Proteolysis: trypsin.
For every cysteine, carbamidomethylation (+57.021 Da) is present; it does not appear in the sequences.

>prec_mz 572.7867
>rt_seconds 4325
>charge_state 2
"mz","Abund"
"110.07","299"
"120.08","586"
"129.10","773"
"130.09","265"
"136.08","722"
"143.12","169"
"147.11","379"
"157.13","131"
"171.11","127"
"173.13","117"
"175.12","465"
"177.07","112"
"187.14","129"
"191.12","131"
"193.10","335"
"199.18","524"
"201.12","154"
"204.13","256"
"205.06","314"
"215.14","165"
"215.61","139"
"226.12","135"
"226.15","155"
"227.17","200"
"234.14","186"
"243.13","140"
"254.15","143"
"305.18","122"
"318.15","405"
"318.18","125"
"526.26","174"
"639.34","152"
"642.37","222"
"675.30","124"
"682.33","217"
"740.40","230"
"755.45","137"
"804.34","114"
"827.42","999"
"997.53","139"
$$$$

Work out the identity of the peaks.
y1 = 175.12; y4 = 526.26; y5 = 639.34; y6 = 740.40; y7 = 827.42; y9 = 997.53; b2 = 205.06; b3 = 318.15; b3-CH4SO = 254.15; a2 = 177.07; imm. Y = 136.08

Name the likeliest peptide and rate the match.
M[Oxidation]GISTITSYR
ID confidence: near certain, 99%

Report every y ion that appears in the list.
y1, y4, y5, y6, y7 and y9.

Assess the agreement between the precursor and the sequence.
The computed m/z is 572.7870; the error is therefore -0.5 ppm.